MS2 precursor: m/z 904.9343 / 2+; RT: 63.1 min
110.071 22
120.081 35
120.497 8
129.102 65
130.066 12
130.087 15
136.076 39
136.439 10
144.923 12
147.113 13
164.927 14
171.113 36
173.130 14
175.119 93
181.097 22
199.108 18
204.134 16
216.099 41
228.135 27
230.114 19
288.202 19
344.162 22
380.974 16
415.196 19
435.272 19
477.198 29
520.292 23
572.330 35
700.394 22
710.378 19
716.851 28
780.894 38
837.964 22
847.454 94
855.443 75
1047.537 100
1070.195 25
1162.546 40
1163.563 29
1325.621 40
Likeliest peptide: VGEPTYDAEFQHFLR
Certainty: confident, 99%
Other possibilities: nothing close
Modified residues: none | Calculated monoisotopic mass: 1807.8529 Da | Explained intensity: 59% | Backbone bonds with an ion: 9 of 14 | From protein: Cytoplasmic dynein 1 heavy chain 1 (DYNC1H1, Q14204) | Protein positions: 3896-3910 | Species: Homo sapiens
Matched peaks: 1047.54 -> y_8, 847.45 -> y_6, 175.12 -> y_1, 129.10 -> a_2, 1325.62 -> y_10, 1162.55 -> y_9, 136.08 -> immonium Y, 171.11 -> internal-PT-CO, 572.33 -> y_4, 120.08 -> immonium F, 477.20 -> internal-PTYD, 181.10 -> internal-PT-H2O, 700.39 -> y_5, 110.07 -> immonium H, 288.20 -> y_2, 435.27 -> y_3, 199.11 -> internal-PT

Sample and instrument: The sample under study is from Homo sapiens. Fragmented by HCD.